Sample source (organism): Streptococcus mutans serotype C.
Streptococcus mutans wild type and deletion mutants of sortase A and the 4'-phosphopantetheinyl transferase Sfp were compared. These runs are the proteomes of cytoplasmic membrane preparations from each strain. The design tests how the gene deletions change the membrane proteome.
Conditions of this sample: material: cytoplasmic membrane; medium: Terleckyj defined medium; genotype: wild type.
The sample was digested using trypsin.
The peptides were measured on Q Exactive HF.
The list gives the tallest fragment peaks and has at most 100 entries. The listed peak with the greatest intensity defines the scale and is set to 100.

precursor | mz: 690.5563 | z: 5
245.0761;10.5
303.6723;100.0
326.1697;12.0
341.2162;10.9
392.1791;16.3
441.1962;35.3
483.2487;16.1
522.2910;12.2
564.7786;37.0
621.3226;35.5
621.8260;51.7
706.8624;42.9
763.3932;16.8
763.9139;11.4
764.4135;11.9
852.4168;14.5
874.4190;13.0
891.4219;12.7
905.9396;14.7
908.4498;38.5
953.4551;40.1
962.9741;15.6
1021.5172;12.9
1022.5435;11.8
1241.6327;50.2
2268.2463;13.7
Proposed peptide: VFRDPVHNYIPVEDELIYDLINSKEFQR
Confidence in the match: 0.90
Precursor mass error: -0.3 ppm
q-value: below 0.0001
Order not shown by the fragments: V1-N8, P11-E15, Y18-L20, N22-R28
What each peak is: 621.8260 -> b10^2 M+1, 1241.6327 -> b10, 706.8624 -> y11^2, 953.4551 -> b16-H2O^2, 908.4498 -> y7, 564.7786 -> b9^2, 621.3226 -> b10^2, 441.1962 -> internal PVED, 763.3932 -> y12^2, 392.1791 -> internal IYD, 483.2487 -> b8^2, 905.9396 -> b15^2, 1021.5172 -> y8, 891.4219 -> y7-NH3, 326.1697 -> internal PVE, 341.2162 -> internal LIN, 245.0761 -> internal ED